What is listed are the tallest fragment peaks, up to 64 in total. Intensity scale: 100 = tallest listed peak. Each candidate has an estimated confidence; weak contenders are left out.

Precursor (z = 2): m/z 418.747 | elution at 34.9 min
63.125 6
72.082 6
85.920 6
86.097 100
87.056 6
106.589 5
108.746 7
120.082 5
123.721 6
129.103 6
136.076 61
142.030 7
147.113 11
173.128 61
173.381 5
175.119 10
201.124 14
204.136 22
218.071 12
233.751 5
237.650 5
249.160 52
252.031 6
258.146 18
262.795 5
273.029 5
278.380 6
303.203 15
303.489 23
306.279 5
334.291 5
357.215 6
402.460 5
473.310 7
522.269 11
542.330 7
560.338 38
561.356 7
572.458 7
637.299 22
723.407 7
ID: LYSGLVGK (99%)
Chemical formula: C39H65N9O11 | Calculated mass: 835.4804 Da | Observed mass: 835.479 Da
Annotated peaks:
* 147.11 = y1
* 204.14 = y2
* 303.20 = y3
* 473.31 = y5
* 560.34 = y6
* 723.41 = y7
* 129.10 = y1-H2O
* 542.33 = y6-H2O
* 249.16 = a2
* 258.15 = SGL internal
* 357.22 = SGLV internal
* 72.08 = immonium V
* 86.10 = immonium L/I
* 136.08 = immonium Y

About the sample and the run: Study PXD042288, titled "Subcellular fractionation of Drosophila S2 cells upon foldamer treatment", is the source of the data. Sample origin: Drosophila melanogaster. Sample conditions: material: cultured cells; medium: Schneider's Drosophila medium; time: 48 h. The peptides come from proteins digested with trypsin. Acquisition details: instrument Q Exactive HF, fragmentation HCD.